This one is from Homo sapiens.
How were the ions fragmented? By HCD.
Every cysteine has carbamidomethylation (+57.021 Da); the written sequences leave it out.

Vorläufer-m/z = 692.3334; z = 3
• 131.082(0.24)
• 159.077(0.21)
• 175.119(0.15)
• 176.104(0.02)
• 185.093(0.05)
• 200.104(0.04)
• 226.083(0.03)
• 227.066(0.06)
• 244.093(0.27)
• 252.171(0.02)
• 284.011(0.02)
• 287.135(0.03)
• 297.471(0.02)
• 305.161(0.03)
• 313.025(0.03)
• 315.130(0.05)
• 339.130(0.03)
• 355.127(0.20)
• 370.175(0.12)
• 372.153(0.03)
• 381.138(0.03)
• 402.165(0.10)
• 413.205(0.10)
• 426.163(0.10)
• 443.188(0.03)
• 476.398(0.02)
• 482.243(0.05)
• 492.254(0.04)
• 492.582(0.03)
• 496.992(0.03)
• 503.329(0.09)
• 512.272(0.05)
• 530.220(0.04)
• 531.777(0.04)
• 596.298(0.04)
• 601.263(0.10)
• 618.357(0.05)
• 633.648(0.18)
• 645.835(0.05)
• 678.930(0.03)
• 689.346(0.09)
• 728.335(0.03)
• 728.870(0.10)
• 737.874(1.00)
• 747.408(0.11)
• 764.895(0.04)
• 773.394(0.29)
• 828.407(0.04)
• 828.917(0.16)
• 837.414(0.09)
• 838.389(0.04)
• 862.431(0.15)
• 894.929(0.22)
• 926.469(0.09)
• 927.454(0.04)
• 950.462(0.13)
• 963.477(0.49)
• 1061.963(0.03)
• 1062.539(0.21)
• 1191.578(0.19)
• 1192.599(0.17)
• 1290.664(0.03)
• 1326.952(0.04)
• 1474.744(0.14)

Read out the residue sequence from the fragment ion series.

From precursor m/z 692.3334 and charge 3+, the neutral mass comes to 2073.978 Da.

y series | from C-terminus | start H2O + H+ (19.018):
y1 175.119: +156.101 = R
y(n) 503.329: +328.210 = an open gap
y(n) 618.357: +115.028 = D
y(n) 747.408: +129.051 = E
y(n) 862.431: +115.023 = D
y(n) 963.477: +101.046 = T
y(n) 1062.539: +99.062 = V
y(n) 1191.578: +129.039 = E
y(n) 1290.664: +99.086 = V
y(n) 1474.744: +184.080 = a mass that would fit P + S
Subtract the last y ion from the whole peptide (MH+): 600.24 = an open gap

b-ion series, N-terminus onward, starting at 1.007 (a proton):
b2 159.077: +158.070 = a mass that would fit A + S, or G + T
b3 287.135: +128.058 = Q
b4 402.165: +115.030 = D
b5 530.220: +128.055 = Q
b6 601.263: +71.043 = A

These steps get as far as [158.070 Da]QDQA[184.080 Da]VEVTDED[328.210 Da]R, leaving the gaps open.

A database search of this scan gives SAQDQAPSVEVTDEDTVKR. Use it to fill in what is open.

Gap 158.070 -> SA (158.069)
Gap 184.080 -> PS (184.085)
Gap 328.210 -> TVK (328.211)
Peptide mass: 2073.981 Da (calculated).

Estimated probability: 99%
Assigned peaks:
a2	131.082
b2	159.077
y1	175.119
int PS	185.093
int AQ	200.104
int QD	244.093
y4++	252.171
b3	287.135
int AQD	315.130
int QDQ	372.153
b4	402.165
int PSVE	413.205
int AQDQ	443.188
y8++	482.243
y4	503.329
int PSVEV	512.272
b5	530.220
y9++	531.777
y10++	596.298
b6	601.263
y5	618.357
y11++	645.835
y12++	689.346
y13-H2O++	728.870
y13++	737.874
y6	747.408
y14++	773.394
y15-H2O++	828.407
y15-NH3++	828.917
y15++	837.414
y7	862.431
y16++	894.929
y17-NH3++	950.462
y8	963.477
y9	1062.539
y10	1191.578
y11	1290.664
y13	1474.744